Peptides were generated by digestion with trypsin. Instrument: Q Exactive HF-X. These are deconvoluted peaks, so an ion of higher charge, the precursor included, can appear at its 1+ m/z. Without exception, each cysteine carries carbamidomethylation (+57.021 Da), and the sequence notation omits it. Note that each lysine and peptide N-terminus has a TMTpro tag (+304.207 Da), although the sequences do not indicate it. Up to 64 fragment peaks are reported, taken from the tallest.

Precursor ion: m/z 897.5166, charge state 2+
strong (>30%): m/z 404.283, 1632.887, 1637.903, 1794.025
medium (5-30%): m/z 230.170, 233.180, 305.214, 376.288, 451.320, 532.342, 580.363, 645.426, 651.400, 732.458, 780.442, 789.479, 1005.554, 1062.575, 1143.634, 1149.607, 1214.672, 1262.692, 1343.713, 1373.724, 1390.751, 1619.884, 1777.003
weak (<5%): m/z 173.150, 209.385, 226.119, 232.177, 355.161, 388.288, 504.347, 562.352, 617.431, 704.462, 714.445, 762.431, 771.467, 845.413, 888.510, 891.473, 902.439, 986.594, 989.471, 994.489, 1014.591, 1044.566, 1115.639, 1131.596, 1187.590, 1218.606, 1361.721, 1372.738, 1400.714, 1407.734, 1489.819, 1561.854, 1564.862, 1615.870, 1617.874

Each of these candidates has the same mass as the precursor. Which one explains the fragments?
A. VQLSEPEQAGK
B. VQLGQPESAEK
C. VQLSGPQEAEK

Candidate C. Counting the matched b and y ions gives 10 for A, 12 for B and 18 for C.

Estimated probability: 0.99
What each peak is: 226.119 int(PQ) | 305.214 whole tag | 355.161 int(PQE) | 376.288 a1 | 404.283 b1 | 451.320 y1 | 504.347 a2 | 532.342 b2 | 562.352 y2-H2O | 580.363 y2 | 617.431 a3 | 645.426 b3 | 651.400 y3 | 704.462 a4 | 714.445 b4-H2O | 732.458 b4 | 762.431 y4-H2O | 771.467 b5-H2O | 780.442 y4 | 789.479 b5 | 888.510 precursor-H2O^2 | 891.473 y5-NH3 | 986.594 a7 | 1005.554 y6 | 1014.591 b7 | 1044.566 y7-H2O | 1062.575 y7 | 1115.639 a8 | 1131.596 y8-H2O | 1143.634 b8 | 1149.607 y8 | 1214.672 b9 | 1262.692 y9 | 1343.713 b10 | 1372.738 y10-H2O | 1373.724 y10-NH3 | 1390.751 y10 | 1794.025 precursor